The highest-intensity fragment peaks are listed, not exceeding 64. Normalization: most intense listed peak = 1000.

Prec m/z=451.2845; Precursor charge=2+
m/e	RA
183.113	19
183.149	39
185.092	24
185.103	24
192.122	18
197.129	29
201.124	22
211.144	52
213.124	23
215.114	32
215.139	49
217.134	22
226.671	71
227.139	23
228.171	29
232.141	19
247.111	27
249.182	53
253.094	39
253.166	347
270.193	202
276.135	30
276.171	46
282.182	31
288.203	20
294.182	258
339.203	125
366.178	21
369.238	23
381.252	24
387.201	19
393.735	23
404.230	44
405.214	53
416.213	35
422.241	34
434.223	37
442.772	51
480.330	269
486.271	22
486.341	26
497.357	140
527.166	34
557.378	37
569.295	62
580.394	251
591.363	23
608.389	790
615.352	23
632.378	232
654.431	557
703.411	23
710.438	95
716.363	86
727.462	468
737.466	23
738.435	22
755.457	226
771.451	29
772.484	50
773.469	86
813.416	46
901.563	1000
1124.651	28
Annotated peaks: [(294.182, "y2 +FK"), (422.241, "y3 +Q"), (632.378, "y5 +PL"), (270.193, "b2 +LR"), (480.330, "b4 +PL"), (608.389, "b5 +Q"), (755.457, "b6 +F"), (276.171, "y2-H2O"), (404.230, "y3-H2O"), (405.214, "y3-NH3"), (615.352, "y5-NH3"), (771.451, "y6-NH3"), (253.166, "b2-NH3"), (591.363, "b5-NH3"), (738.435, "b6-NH3"), (580.394, "a5"), (727.462, "a6"), (442.772, "prec-NH3++"), (901.563, "prec"), (339.203, "int(PLQ)"), (486.271, "int(PLQF)")]
Rank 1: LRPLQFK (98%)
Elemental formula: C43H72N12O9 | Monoisotopic mass: 900.5545 Da | Error: -0.1 ppm | Bonds covered: 4 of 6 | Source protein: Small ribosomal subunit protein eS7A (RPS7A, P26786) | Organism: Saccharomyces cerevisiae

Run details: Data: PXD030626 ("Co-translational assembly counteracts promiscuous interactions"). Taxonomy: Saccharomyces cerevisiae. Sample details: material: affinity pull-down eluate. Digestion protease: trypsin. Spectrometer: Orbitrap Fusion Lumos. These are deconvoluted peaks, so an ion of higher charge, the precursor included, can appear at its 1+ m/z.